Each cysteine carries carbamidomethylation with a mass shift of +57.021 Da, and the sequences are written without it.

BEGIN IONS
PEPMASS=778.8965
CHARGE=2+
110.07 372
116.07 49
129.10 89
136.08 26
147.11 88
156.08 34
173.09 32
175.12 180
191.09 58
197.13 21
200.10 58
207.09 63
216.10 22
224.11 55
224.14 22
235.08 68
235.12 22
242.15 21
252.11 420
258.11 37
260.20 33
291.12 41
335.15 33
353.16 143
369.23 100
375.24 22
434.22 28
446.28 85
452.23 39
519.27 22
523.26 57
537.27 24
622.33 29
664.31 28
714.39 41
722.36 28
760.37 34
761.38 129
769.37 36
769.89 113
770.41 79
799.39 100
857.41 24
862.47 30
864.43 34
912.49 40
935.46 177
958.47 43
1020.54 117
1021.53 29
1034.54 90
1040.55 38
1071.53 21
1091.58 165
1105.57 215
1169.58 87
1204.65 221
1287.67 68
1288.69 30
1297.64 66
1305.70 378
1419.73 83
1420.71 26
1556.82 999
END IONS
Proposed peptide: HNTVAVATVCESLR
Assignment confidence: firm
Molecular formula: C64H109N21O22S
Monoisotopic mass: 1555.7777 Da
Precursor error: +0.5 ppm
Share of listed intensity explained: 49%
Bonds covered: 10 of 13
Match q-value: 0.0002
Protein's organism: Streptomyces rimosus
Measured neutral mass: 1555.778 Da
Residues whose order the peaks leave open: T8-V9, C10-E11, S12-L13
Identified fragments:
- y1 +R, 175.12
- y3 +SL, 375.24
- y5 +CE, 664.31
- y7 +TV, 864.43
- y8 +A, 935.46
- y9 +V, 1034.54
- y10 +A, 1105.57
- y11 +V, 1204.65
- y12 +T, 1305.70
- y13 +N, 1419.73
- b2 +HN, 252.11
- b3 +T, 353.16
- b4 +V, 452.23
- b5 +A, 523.26
- y12-H2O, 1287.67
- b2-NH3, 235.08
- b3-H2O, 335.15
- b4-H2O, 434.22
- a2, 224.11
- parent-H2O(2+), 769.89
- internal AT, 173.09
- internal NT, 216.10
- internal AVA, 242.15
- H immonium, 110.07

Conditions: Sample: Streptomyces rimosus subsp. rimosus. Recorded for this sample: material: cells. The digesting enzyme was trypsin. Run on Q Exactive HF. Fragment m/z values are singly charged equivalents where a charge could be assigned, and as recorded otherwise.